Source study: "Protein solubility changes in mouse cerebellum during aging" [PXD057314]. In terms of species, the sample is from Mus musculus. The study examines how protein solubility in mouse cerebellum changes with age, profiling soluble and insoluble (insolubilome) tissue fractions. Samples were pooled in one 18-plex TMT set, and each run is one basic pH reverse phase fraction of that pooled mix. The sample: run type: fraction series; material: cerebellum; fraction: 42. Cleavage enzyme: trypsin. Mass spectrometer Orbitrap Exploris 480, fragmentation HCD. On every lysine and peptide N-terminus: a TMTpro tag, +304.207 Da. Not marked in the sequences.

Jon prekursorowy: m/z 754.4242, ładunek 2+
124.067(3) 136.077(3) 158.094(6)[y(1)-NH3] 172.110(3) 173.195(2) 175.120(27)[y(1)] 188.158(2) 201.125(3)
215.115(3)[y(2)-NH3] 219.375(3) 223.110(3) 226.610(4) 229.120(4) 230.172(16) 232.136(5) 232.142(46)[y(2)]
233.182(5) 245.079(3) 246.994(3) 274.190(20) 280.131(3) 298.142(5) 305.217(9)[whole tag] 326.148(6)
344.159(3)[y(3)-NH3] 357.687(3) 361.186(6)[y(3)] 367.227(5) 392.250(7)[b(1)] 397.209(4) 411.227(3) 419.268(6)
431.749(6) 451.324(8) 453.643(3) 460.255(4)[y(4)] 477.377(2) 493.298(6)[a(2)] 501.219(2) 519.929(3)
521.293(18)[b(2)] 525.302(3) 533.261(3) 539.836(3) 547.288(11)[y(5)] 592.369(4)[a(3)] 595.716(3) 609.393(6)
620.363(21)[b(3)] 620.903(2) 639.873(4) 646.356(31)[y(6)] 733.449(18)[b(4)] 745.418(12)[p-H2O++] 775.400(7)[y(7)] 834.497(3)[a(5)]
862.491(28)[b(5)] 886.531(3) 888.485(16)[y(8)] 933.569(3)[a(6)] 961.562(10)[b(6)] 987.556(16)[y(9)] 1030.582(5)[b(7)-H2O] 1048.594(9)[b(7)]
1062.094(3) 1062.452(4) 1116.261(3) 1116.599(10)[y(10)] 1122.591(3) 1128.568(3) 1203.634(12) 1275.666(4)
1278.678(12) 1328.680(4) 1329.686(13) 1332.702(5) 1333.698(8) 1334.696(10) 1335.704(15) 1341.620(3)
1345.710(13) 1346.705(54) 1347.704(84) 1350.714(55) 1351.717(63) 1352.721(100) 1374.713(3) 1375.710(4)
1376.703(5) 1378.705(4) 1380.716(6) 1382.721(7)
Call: SEVLEVSVEGR
Confidence in the match: 0.99
Modifications: only the fixed ones; Theoretical neutral mass: 1506.8214 Da; Cleavages seen: 10 of 10; Taxon: Mus musculus; Order not shown by the fragments: none